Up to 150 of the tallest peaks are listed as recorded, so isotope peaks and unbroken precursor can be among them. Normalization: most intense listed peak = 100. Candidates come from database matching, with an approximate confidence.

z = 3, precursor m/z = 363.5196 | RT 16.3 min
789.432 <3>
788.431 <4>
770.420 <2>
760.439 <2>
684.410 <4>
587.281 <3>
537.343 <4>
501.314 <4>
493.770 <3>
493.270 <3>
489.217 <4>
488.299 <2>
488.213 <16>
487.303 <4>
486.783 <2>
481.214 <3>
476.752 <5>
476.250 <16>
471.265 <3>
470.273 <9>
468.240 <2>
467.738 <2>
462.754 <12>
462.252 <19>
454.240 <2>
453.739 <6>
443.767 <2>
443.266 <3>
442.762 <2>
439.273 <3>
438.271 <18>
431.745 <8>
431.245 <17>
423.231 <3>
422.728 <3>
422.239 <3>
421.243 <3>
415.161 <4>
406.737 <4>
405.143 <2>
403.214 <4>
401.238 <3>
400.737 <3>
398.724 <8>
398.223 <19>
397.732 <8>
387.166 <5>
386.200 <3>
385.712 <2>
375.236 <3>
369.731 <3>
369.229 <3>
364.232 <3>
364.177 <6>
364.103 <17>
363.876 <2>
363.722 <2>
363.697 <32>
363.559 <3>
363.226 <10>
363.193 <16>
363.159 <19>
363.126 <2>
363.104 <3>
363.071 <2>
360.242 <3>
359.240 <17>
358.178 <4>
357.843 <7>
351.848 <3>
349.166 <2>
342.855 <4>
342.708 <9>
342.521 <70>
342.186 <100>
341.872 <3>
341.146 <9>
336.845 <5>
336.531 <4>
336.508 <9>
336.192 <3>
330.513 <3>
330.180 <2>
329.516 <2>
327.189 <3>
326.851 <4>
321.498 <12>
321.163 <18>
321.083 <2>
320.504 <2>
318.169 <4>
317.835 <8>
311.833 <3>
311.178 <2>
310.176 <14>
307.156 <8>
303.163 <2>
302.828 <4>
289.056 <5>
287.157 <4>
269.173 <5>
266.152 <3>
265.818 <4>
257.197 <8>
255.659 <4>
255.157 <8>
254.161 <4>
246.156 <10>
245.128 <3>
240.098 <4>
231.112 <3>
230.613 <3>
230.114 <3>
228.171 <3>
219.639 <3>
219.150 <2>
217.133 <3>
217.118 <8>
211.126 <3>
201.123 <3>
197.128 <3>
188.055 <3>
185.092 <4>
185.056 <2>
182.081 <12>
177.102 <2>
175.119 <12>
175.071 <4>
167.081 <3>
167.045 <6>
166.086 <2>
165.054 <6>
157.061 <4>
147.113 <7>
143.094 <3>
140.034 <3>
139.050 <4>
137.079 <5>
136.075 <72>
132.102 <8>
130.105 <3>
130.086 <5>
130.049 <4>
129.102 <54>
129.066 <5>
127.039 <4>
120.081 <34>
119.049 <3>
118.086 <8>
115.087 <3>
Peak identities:
182.081: y1+ +Y
310.176: y2+ +K
438.271: y3+ +K
219.639: y3++
537.343: y4+ +V
269.173: y4++
684.410: y5+ +F
342.708: y5++
406.737: y6++ +Q
405.143: b3+ +M(+15.99)EQ
421.243: y3-NH3+
211.126: y3-NH3++
398.223: y6-NH3++
462.252: y7-H2O++
341.146: b3-CH4SO+
488.213: b4-CH4SO+
587.281: b5-CH4SO+
342.186: prec-CH4SO+++
357.843: prec-NH3+++
120.081: F immonium
136.075: Y immonium
137.079: Y immonium isotope
311.178: y2+ isotope
342.521: prec-CH4SO+++ isotope
342.855: prec-CH4SO+++ 2nd isotope
358.178: prec-NH3+++ isotope
398.724: y6-NH3++ isotope
439.273: y3+ isotope
462.754: y7-H2O++ isotope
489.217: b4-CH4SO+ isotope
Possible sequences:
* M(+15.99)EQFVKKY - secure, 99%
Chemical formula: C50H77N11O14S
Calculated monoisotopic mass: 1087.5372 Da
Precursor mass error: -0.2 ppm
Protein: Testin (TES, Q9UGI8)
Protein positions: 175-182
Residues whose order the peaks leave open: M1-E2

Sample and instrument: Organism of origin: Homo sapiens. The peptides were measured without protease digestion. The mass spectrometer used was Q Exactive, with HCD as the fragmentation method.